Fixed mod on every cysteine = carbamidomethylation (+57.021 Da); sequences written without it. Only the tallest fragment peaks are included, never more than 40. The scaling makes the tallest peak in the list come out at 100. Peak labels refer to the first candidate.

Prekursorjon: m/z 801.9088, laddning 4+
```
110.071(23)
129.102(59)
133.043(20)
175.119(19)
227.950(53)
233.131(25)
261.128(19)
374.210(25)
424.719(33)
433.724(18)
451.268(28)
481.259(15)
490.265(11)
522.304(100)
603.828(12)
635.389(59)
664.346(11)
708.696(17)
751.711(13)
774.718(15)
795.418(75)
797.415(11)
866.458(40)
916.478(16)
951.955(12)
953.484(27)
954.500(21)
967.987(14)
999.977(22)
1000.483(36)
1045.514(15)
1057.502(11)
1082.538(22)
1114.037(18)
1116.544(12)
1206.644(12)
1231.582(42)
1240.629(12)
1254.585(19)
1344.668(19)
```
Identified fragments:
m/z 175.12: y1 +R
m/z 451.27: y3 +YI
m/z 522.30: y4 +A
m/z 635.39: y5 +I
m/z 795.42: y6 +C
m/z 866.46: y7 +A
m/z 953.48: y8 +S
m/z 1082.54: y9 +E
m/z 1254.59: y11 +GD
m/z 999.98: y17++
m/z 664.35: b6
m/z 433.72: b8++ +TT
m/z 490.27: b9++ +I
m/z 1206.64: b11 +LN
m/z 603.83: b11++
m/z 967.99: y17-CH4SO++
m/z 424.72: b8-H2O++
m/z 481.26: b9-H2O++
m/z 797.42: p-H2O++++
m/z 233.13: internal LM[Oxidation]-CO
m/z 261.13: internal LM[Oxidation]
m/z 110.07: immonium H
m/z 133.04: immonium C(cam)
m/z 1000.48: y17++ M+1
Possible identities:
- N[Deamidated]SKPVHTTILNPHIHLM[Oxidation]GDESACIAYIR: 50%
- NSKPVHTTILN[Deamidated]PHIHLM[Oxidation]GDESACIAYIR: 35%
- something else: 15%
Measured neutral mass: 3203.606 Da

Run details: Organisms in this study: Mus musculus and Heterocephalus glaber. The sample: extract: in-gel tryptic digest. Digestion: trypsin. Recorded with HCD fragmentation (instrument: Orbitrap Exploris 480).